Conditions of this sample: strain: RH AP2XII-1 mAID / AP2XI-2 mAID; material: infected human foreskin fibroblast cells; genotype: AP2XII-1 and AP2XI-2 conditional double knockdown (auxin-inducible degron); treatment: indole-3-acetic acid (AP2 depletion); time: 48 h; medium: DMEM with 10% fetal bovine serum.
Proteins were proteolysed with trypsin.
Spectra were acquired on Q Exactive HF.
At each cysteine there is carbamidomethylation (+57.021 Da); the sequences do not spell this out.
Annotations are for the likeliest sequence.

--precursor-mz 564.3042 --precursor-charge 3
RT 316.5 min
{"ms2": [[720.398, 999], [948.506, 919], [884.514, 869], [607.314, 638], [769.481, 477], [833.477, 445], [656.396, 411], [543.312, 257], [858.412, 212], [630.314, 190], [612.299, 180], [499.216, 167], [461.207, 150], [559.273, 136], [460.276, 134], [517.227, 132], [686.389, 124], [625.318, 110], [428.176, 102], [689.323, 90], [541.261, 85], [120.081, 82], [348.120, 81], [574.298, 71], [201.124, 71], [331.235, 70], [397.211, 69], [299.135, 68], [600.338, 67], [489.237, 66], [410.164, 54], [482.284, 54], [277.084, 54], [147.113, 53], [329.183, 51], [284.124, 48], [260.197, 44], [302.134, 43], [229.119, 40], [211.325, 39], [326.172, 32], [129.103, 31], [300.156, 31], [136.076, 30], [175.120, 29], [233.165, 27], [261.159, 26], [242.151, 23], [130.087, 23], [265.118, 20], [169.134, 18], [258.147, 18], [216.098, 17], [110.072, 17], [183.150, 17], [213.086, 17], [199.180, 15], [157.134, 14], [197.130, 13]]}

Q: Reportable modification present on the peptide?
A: Yes, it carries oxidation on M12.

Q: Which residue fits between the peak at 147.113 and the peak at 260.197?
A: The residue mass of leucine or isoleucine (L/I) is 113.084, which matches the gap of 113.084.

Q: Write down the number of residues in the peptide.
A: Length: 16 residues.

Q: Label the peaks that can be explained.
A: 147.113 y1 +K, 260.197 y2 +I, 331.235 y3 +A, 460.276 y4 +E, 607.314 y5 +M(+15.99), 720.398 y6 +L, 833.477 y7 +L, 948.506 y8 +D, 201.124 b2 +IS, 258.147 b3 +G, 329.183 b4 +A, 559.273 b6 +TE, 630.314 b7 +A, 858.412 b9 +LD, 129.103 y1-H2O, 130.087 y1-NH3, 543.312 y5-CH4SO, 656.396 y6-CH4SO, 769.481 y7-CH4SO, 884.514 y8-CH4SO, 541.261 b6-H2O, 612.299 b7-H2O, 216.098 int. SGA, 229.119 int. LD, 277.084 int. M(+15.99)E, 284.124 int. ATE-H2O, 300.156 int. ALD, 302.134 int. ATE, 348.120 int. M(+15.99)EA, 461.207 int. LM(+15.99)EA, 489.237 int. DLLM(+15.99)

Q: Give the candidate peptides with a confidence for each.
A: ISGATEALDLLM(+15.99)EAIK 99%

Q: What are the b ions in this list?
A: b2, b3, b4, b6, b7 and b9.